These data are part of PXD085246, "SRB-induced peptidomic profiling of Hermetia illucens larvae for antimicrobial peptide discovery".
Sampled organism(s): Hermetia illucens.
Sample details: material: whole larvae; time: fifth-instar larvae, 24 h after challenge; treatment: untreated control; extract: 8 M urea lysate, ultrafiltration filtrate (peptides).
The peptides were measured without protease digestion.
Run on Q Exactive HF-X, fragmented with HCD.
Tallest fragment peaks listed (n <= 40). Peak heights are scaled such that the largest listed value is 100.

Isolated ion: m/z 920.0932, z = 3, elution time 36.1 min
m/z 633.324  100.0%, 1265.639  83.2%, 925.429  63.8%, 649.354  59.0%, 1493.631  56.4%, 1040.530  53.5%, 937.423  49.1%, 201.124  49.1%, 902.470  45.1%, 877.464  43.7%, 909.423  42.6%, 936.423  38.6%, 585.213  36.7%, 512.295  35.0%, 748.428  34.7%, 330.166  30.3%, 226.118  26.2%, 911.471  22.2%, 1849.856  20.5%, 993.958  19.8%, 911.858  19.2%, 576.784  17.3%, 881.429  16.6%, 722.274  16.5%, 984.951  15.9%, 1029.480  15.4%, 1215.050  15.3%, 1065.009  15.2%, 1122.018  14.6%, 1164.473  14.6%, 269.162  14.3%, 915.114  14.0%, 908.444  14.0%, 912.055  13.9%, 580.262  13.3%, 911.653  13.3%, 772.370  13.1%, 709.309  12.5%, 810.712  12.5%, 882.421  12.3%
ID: SLEWNAAHPEENDPQYEVHSRHL
Conf.: high
Mods: none; Elemental formula: C120H172N36O40; Precursor mass error: +1.7 ppm; Matched intensity: 71%; Bonds covered: 13 of 22; From protein: Pupal cuticle protein Edg-78E (HERILL_LOCUS13165, A0A7R8V104); Protein positions: 110-132; Observed mass: 2757.258 Da; Order taken from the database: S1-L2, N5-A6, P9-D13, P14-Q15, S20-R21, H22-L23
Labelled peaks:
ion	m/z
y2	269.162
y4	512.295
y5	649.354
y6	748.428
y7	877.464
y8	1040.530
y10	1265.639
y10(2+)	633.324
y15	1849.856
y15(2+)	925.429
y16(2+)	993.958
y17(2+)	1029.480
y19(2+)	1122.018
y20(2+)	1215.050
b2	201.124
b3	330.166
b7	772.370
b8	909.423
b13	1493.631
y16-18(2+)	984.951
a8	881.429
int PQ	226.118
int PEEND	585.213